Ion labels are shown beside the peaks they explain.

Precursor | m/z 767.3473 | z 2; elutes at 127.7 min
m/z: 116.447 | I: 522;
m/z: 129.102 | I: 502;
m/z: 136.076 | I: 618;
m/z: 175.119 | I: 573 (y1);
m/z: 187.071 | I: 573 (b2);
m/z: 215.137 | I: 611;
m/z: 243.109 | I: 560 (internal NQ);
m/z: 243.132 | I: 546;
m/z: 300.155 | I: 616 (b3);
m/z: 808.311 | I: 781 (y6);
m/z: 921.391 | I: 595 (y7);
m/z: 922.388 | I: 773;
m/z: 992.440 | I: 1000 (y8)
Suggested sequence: DAINQAIDEEMER, probability 99%
Formula: C61H100N18O26S
Calculated mass: 1532.6777 Da
Explained intensity: 57%
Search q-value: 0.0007
From protein: Pyruvate dehydrogenase E1 component subunit beta (PDHB1, B8LC08)
Residues: 10-22
Neutral mass: 1532.680 Da

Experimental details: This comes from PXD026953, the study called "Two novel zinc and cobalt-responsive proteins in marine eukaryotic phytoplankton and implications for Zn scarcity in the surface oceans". The peptides result from digestion with trypsin. MS/MS acquired on Q Exactive.